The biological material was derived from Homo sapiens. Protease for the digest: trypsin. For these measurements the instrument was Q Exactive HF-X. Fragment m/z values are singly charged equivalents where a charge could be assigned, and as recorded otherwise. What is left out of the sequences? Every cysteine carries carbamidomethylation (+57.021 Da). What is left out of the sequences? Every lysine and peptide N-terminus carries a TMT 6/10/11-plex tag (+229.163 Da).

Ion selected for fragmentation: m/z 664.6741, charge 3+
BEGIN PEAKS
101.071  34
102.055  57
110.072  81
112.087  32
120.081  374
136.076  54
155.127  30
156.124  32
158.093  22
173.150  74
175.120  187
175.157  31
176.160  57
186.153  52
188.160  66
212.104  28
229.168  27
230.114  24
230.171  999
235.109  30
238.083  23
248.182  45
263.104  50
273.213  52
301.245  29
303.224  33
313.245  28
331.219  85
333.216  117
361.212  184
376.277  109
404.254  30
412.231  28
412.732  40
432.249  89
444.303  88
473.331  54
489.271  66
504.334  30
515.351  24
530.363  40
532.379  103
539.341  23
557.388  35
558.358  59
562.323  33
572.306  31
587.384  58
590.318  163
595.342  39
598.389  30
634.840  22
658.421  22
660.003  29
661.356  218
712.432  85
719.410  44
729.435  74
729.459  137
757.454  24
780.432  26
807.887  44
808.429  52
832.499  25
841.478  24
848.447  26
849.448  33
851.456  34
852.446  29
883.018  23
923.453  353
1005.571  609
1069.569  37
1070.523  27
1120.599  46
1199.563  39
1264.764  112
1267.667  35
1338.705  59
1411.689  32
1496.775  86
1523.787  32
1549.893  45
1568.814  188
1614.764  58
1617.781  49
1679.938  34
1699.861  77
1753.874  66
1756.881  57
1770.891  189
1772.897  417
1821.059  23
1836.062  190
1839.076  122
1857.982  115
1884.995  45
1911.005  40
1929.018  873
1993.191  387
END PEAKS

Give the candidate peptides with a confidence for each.
MAGTAFDFENM(ox)KR [0.99]

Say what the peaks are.
102.06 imm(E)
112.09 imm(R-17)
120.08 imm(F)
158.09 y1-17
175.12 y1
212.10 AGT-18 internal
230.11 AGT internal
230.17 tag ion
333.22 a1
361.21 b1
404.25 a2
432.25 b2
489.27 b3
515.35 y2-17
532.38 y2
562.32 a4
572.31 b4-18
590.32 b4
661.36 b5
729.46 y4-64
780.43 a6
808.43 b6
923.45 b7
1005.57 y6-64
1069.57 y6
1070.52 b8
1120.60 y7-64
1199.56 b9
1267.67 y8-64
1338.71 y9-64
1496.78 y11-64

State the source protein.
Rab GDP dissociation inhibitor alpha (GDI1, P31150), residues 424 to 436.

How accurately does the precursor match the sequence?
Calculated m/z: 664.6743; error: -0.3 ppm.